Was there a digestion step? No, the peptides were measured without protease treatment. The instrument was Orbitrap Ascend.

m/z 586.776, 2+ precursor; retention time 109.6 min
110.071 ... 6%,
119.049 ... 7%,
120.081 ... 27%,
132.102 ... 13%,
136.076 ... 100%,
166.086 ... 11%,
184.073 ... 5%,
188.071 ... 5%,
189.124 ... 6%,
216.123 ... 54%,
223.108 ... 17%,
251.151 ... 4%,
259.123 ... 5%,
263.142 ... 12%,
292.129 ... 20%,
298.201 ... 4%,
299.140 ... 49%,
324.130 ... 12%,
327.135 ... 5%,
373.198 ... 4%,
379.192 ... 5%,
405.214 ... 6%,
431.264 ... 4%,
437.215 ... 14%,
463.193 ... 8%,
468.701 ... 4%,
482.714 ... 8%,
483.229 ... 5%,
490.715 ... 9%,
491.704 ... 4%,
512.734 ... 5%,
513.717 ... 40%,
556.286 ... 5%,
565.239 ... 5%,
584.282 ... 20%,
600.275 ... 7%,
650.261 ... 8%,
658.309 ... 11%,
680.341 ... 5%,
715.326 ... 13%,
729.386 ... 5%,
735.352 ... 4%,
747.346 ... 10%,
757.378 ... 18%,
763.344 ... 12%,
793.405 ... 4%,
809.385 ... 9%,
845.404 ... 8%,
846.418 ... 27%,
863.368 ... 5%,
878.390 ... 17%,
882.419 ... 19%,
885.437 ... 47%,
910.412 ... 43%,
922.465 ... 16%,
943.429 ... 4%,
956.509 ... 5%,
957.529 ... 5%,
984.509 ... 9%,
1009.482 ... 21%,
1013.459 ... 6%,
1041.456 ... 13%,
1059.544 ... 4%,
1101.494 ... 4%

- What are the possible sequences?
  YYGEHLFML, probability 99%

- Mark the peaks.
  136.076 = Imm-Y, 299.140 = a2, 910.412 = b7, 120.081 = Imm-F, 846.418 = y7, 1009.482 = y8, 882.419 = a7, 437.215 = int(GEHL), 1041.456 = b8, 132.102 = y1, 324.130 = int(GEH), 263.142 = y2, 763.344 = b6, 650.261 = b5, 110.071 = Imm-H, 1013.459 = a8, 327.135 = b2, 735.352 = a6

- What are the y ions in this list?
  y1, y2, y7 and y8.

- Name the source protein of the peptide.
  Nucleolar protein 11 (NOL11, Q9H8H0), residues 313 to 321.

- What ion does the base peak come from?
  m/z 136.076 corresponds to Imm-Y, i.e. the immonium ion of tyrosine.